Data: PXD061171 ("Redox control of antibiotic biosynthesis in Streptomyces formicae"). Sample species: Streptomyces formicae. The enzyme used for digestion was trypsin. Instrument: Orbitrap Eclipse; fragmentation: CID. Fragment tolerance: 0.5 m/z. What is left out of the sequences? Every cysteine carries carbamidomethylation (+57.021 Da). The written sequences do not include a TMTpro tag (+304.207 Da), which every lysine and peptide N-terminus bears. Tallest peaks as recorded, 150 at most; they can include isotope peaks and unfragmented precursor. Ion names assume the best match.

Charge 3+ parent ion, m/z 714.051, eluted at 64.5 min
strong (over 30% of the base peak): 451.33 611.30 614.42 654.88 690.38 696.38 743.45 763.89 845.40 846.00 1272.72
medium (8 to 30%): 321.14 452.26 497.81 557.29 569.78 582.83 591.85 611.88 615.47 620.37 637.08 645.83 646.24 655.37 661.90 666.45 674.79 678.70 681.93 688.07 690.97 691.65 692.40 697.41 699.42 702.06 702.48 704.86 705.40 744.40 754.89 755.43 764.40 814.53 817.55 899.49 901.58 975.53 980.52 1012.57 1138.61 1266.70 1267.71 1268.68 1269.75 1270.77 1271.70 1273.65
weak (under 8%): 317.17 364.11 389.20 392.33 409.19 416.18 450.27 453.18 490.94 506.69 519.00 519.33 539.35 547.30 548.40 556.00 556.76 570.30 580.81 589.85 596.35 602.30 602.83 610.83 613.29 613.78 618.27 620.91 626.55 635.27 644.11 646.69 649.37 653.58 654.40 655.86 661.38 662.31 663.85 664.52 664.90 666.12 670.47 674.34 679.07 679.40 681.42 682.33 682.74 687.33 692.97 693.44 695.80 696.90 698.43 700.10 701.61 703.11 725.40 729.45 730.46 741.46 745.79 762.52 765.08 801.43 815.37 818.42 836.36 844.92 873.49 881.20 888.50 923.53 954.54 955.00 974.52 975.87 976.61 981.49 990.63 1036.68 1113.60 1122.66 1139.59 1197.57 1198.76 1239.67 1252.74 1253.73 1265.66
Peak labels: 614.42 -> y2, 690.38 -> b12-18^2, 451.33 -> y1, 611.30 -> b10-18^2, 845.40 -> b14^2, 743.45 -> y3, 654.88 -> b11-18^2, 763.89 -> b13^2, 814.53 -> y4, 452.26 -> y1 13C, 980.52 -> b7, 754.89 -> b13-18^2, 817.55 -> b6, 901.58 -> y5, 744.40 -> y3 13C, 569.78 -> b9^2, 620.37 -> b10^2, 615.47 -> y2 13C, 699.42 -> b12^2, 1138.61 -> b9, 1239.67 -> b10, 981.49 -> b7 13C, 815.37 -> y4 13C, 818.42 -> b6 13C, 1139.59 -> b9 13C
Proposed peptides: {"AAAGELYGTTSAEYK": "99%"}
PTMs: only the fixed ones | Chemical formula: C83[13C]14H152N18[15N]4O31 | Matched intensity: 40% | Cleavages seen: 8 of 14 | Neutral mass: 2139.131 Da | Order taken from the database: A1-L6, G8-T9